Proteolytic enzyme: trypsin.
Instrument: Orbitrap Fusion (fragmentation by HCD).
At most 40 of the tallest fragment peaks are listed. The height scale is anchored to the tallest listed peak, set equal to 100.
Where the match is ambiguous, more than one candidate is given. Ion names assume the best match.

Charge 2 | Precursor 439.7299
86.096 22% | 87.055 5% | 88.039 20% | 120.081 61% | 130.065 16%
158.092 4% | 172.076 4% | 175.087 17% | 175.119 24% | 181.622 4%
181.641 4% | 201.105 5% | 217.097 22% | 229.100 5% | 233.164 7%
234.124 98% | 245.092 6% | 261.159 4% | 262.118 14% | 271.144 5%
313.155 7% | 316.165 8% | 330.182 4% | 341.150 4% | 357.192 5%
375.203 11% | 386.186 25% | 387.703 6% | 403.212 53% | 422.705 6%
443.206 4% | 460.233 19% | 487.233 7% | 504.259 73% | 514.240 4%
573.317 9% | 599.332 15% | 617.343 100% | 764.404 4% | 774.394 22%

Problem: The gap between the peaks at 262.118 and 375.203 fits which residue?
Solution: The spacing of 113.085 matches leucine or isoleucine (L/I), whose residue mass is 113.084.

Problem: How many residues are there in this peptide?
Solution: It has 7 residues.

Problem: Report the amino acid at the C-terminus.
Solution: Arginine, written R.

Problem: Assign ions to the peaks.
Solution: y1 +R at 175.119; y3 +PM at 403.212; y4 +T at 504.259; y5 +L at 617.343; y6 +F at 764.404; b2 +NF at 262.118; b3 +L at 375.203; y1-NH3 at 158.092; y3-NH3 at 386.186; y4-NH3 at 487.233; y5-H2O at 599.332; b2-NH3 at 245.092; b3-H2O at 357.192; a1 at 87.055; a2 at 234.124; int PM-CO at 201.105; int PM at 229.100; int FL-CO at 233.164; int FL at 261.159; L/I immonium at 86.096; F immonium at 120.081

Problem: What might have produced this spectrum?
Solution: NFLTPMR
Conf.: very strong

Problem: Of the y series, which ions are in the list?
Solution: y1, y3, y4, y5 and y6.

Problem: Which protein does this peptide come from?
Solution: 2-hydroxyacyl-CoA lyase (HACL, Q9LF46), residues 378 to 384 (shared; other genes: 2).

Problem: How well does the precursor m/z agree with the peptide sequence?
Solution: The expected m/z is 439.7313, making the error -3.1 ppm.

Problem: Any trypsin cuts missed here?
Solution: It has none.